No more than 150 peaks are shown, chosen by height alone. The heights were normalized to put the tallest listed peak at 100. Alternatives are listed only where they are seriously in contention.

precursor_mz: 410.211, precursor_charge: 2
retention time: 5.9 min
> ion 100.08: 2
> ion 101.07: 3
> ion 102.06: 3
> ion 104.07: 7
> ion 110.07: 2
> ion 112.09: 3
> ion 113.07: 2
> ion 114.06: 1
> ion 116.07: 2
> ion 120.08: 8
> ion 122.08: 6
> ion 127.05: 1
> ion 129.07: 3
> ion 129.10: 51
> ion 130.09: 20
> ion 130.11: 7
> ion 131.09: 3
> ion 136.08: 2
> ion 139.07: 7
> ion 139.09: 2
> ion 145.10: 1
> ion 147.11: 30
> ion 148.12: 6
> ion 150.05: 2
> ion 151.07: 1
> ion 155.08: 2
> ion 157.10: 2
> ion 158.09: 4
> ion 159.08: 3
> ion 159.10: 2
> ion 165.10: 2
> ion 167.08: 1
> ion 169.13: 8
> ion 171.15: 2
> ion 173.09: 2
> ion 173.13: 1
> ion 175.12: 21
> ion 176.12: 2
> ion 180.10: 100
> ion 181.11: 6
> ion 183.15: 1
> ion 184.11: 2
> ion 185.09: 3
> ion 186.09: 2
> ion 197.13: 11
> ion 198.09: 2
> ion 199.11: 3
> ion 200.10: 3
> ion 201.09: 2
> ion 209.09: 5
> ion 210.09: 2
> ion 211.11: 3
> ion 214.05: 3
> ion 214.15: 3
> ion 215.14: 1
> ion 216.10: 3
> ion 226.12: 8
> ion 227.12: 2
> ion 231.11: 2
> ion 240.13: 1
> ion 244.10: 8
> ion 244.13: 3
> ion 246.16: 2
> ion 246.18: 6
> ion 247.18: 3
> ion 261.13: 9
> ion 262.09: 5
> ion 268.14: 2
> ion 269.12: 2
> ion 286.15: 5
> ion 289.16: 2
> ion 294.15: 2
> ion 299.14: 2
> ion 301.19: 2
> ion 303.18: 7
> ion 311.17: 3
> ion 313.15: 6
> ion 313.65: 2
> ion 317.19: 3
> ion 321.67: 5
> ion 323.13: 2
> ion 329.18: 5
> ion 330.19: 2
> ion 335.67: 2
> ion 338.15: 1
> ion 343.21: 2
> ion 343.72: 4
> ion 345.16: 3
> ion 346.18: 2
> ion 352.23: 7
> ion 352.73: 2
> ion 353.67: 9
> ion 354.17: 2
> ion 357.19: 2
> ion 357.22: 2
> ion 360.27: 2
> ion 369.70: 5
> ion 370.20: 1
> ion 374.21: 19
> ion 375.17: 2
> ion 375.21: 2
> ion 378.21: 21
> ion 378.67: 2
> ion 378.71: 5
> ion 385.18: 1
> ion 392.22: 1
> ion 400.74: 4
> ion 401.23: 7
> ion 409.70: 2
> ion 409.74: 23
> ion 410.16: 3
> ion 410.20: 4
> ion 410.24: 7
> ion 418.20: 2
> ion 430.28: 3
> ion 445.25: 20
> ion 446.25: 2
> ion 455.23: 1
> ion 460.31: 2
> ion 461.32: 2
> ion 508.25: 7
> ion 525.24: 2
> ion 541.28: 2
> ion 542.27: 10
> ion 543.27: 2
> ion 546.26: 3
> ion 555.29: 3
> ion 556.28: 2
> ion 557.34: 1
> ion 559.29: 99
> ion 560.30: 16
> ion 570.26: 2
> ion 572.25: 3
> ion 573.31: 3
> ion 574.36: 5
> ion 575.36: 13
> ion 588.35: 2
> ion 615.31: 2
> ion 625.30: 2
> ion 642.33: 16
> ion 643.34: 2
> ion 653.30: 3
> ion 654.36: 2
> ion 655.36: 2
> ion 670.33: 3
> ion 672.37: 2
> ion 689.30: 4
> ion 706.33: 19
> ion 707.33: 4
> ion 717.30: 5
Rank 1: LM(ox)NAAQR, 99%
Share of listed intensity explained: 37%; Backbone bonds with an ion: 6 of 6; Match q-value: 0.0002; Observed mass: 818.407 Da
Fragment assignments: y1 175.12, y2 303.18, y3 374.21, y4 445.25, y5 559.29, y6 706.33, y6^2 353.67, b2 261.13, b3 375.17, y1-NH3 158.09, y2-NH3 286.15, y3-NH3 357.19, y5-NH3 542.27, y6-CH4SO 642.33, y6-NH3 689.30, y6-CH4SO^2 321.67, y6-NH3^2 345.16, b2-CH4SO 197.13, b3-CH4SO 311.17, p-CH4SO^2 378.21, internal NAAQ 385.18, imm(Q) 101.07, imm(R-NH3) 112.09, y1+i 176.12, y6^2+i 354.17, y3+i 375.21, p-CH4SO^2+i 378.71, y4+i 446.25, y5-NH3+i 543.27, y5+i 560.30, y6-CH4SO+i 643.34, y6+i 707.33

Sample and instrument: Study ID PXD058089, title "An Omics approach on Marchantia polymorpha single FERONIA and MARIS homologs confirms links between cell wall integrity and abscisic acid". Sampled organism(s): Marchantia polymorpha. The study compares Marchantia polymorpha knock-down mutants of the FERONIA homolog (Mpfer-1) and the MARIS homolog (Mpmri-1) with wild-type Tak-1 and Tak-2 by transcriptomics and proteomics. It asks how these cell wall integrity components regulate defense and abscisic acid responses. Sample details: run type: fraction series; material: thallus with rhizoids; pooled conditions: Tak-1, Tak-2, Mpfer-1, Mpmri-1; extract: strong cation exchange fractionation; fraction: SCX fraction 6. The proteins had been digested by trypsin. These are HCD spectra acquired on Q Exactive Plus.